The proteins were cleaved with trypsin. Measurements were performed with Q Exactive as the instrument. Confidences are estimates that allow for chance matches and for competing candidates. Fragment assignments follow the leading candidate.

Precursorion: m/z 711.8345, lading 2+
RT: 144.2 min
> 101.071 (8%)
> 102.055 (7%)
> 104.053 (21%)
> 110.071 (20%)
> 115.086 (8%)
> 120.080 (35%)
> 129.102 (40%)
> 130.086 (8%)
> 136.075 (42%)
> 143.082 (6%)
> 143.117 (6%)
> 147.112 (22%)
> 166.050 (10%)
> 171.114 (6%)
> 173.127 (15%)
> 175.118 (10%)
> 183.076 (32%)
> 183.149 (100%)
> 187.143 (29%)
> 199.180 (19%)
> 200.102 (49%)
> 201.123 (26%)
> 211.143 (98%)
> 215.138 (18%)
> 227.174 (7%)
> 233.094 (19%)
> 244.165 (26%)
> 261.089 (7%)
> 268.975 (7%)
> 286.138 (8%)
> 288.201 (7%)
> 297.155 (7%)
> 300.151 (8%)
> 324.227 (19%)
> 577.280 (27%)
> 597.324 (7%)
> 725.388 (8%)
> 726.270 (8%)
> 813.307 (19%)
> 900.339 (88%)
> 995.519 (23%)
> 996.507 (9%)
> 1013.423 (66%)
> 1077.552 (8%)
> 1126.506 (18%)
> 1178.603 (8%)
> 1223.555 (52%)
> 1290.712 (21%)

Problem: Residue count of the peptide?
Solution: 13 amino acid residues.

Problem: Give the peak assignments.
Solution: 147.11 [y1 +K], 577.28 [y5], 726.27 [y6 +C(+45.99)], 813.31 [y7 +S], 900.34 [y8 +S], 1013.42 [y9 +I], 1126.51 [y10 +L], 1223.56 [y11 +P], 200.10 [b2 +AQ], 297.16 [b3 +P], 129.10 [y1-H2O], 130.09 [y1-NH3], 183.08 [b2-NH3], 324.23 [internal PLI], 101.07 [imm. Q]

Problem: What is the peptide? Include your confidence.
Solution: AQPLISSC(+45.99)PAC(+45.99)LK
Match confidence: 99%
Next best: none